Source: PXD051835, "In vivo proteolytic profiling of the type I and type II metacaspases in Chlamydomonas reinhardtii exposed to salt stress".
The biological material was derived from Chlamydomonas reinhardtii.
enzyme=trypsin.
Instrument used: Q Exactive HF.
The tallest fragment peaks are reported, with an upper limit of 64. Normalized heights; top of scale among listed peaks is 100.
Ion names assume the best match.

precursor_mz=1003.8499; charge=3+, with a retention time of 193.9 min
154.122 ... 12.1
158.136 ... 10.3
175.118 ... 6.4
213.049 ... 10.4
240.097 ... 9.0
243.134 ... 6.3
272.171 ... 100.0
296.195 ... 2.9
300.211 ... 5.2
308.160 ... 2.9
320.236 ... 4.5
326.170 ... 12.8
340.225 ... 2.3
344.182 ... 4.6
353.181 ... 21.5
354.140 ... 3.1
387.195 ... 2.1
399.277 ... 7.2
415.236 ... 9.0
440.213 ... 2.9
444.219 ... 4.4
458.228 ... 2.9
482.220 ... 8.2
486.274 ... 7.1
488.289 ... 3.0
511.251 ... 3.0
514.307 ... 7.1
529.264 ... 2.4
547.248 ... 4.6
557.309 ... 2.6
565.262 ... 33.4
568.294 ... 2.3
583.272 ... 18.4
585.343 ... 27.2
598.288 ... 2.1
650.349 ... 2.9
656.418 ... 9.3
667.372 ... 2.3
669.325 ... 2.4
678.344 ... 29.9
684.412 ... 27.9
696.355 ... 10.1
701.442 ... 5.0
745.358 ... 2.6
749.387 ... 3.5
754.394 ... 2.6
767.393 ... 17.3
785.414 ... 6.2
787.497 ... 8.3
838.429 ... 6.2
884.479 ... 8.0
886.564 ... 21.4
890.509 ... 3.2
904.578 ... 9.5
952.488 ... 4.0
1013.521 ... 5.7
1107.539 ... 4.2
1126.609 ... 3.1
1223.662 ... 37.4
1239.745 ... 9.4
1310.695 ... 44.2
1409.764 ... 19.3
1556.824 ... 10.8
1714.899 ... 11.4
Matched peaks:
| m/z | ion |
|---|---|
| 175.118 | y1+ |
| 272.171 | y2+ |
| 387.195 | y3+ |
| 444.219 | y4+ |
| 785.414 | y7+ |
| 884.479 | y8+ |
| 1013.521 | y9+ |
| 1126.609 | y10+ |
| 1223.662 | y11+ |
| 1310.695 | y12+ |
| 1409.764 | y13+ |
| 1556.824 | y14+ |
| 1714.899 | y16+ |
| 240.097 | b2+ |
| 353.181 | b3+ |
| 482.220 | b4+ |
| 583.272 | b5+ |
| 696.355 | b6+ |
| 767.393 | b7+ |
| 838.429 | b8+ |
| 565.262 | b5-H2O+ |
| 678.344 | b6-H2O+ |
| 749.387 | b7-H2O+ |
| 1107.539 | b11-H2O+ |
| 243.134 | internal LE |
| 326.170 | internal LET-H2O |
| 344.182 | internal LET |
| 568.294 | internal PLEVE |
Best candidate: [-17.0265]-QQLETLAAGTEVAGTFVSPLEVEVLGDPR [confident]
Modified residues: cyclisation to pyroglutamate on the N-terminus
Precursor mass error: -2.1 ppm
Explained intensity: 65%
From protein: RNA-binding S4 domain-containing protein (CHLRE_02g095121v5, A0A2K3E1S1)
Protein positions: 327-355
Species: Chlamydomonas reinhardtii
Neutral mass: 3008.528 Da